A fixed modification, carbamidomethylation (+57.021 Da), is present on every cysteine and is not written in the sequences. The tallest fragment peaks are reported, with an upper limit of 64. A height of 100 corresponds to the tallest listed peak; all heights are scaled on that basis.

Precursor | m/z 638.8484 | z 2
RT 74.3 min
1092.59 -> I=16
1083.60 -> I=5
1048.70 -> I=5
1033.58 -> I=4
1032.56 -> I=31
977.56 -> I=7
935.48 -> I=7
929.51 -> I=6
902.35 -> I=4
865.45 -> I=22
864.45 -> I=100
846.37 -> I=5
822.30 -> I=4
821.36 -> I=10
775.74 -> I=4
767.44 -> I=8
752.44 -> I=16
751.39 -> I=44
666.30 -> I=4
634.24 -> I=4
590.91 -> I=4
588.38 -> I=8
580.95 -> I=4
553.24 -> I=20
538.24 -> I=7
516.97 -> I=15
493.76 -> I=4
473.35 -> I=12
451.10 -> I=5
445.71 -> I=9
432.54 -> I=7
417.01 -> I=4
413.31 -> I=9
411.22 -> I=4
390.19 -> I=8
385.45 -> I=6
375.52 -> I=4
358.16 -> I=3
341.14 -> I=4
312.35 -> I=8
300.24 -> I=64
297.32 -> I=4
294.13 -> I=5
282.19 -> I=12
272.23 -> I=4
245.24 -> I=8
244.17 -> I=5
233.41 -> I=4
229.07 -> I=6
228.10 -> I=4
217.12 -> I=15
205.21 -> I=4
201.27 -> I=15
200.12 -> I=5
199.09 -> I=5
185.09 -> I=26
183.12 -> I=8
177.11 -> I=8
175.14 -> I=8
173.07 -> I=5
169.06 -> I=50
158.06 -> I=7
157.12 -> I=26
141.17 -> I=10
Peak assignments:
864.45 y8
300.24 b3
185.09 b2
157.12 a2 or y1-H2O
865.45 y8 isotope
553.24 y5
1092.59 y10
282.19 b3-H2O
413.31 b4
175.14 y1
767.44 y7
390.19 y4
977.56 y9
846.37 y8-H2O
666.30 y6
272.23 a3
Likeliest peptide: ALDLPTLYASGR 99%
Mods: none
Calculated mass: 1275.6823 Da
Error: -0.0 ppm
Share of listed intensity explained: 45%
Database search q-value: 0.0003
Source protein: Large ribosomal subunit assembly factor BipA (typA, I7G6X1)
Species: Mycolicibacterium smegmatis
Precursor neutral mass: 1275.682 Da
Order not fixed by the main ion series: A1-L2, A9-G11

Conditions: Organism of origin: Mycolicibacterium smegmatis. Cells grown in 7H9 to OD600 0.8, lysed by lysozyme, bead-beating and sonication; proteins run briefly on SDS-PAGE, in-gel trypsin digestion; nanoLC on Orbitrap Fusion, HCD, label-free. enzyme=trypsin. The instrument in this experiment was Orbitrap Fusion. MS2 resolution: low (0.5 m/z tolerance).